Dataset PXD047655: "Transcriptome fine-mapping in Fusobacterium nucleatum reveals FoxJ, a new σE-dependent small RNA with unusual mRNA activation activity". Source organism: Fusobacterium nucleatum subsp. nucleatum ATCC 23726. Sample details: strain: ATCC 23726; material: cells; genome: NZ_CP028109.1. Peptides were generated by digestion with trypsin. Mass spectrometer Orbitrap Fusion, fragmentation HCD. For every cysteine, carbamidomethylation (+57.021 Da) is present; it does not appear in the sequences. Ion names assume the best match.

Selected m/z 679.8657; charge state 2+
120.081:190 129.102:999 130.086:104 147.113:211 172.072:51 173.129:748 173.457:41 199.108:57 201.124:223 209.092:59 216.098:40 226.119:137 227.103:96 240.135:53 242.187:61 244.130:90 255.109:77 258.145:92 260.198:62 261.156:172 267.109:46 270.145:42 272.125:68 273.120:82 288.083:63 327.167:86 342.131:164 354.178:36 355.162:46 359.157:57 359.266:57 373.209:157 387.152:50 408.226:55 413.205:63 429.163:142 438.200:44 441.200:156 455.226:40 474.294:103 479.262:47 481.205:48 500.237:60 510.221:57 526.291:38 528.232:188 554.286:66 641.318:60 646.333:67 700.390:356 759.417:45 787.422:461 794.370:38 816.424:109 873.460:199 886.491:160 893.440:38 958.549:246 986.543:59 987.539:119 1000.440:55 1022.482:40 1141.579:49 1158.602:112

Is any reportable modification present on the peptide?
No modification to report.

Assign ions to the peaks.
129.102: y1-H2O; 130.086: y1-NH3; 147.113: y1; 172.072: internal GN; 173.129: a2; 199.108: internal PE-CO; 201.124: b2; 209.092: internal PE-H2O; 216.098: internal NT; 227.103: internal PE; 240.135: b3-H2O; 242.187: y2-H2O; 255.109: internal GNT-H2O; 258.145: b3; 260.198: y2; 273.120: internal GNT; 342.131: internal PED; 354.178: b4-H2O; 355.162: b4-NH3; 359.266: y3; 413.205: internal VSPE; 429.163: internal SPED; 441.200: internal PEDV; 455.226: b5-H2O; 474.294: y4; 554.286: internal PEDVI; 700.390: y6; 787.422: y7; 886.491: y8; 987.539: y9; 1141.579: y11-NH3; 1158.602: y11

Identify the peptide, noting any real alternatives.
#1 SLGNTVSPEDVIK, probability 0.99

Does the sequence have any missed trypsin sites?
There are none.

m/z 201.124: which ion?
The peak at m/z 201.124 belongs to b2, i.e. the first 2 residues (SL), charge 1+.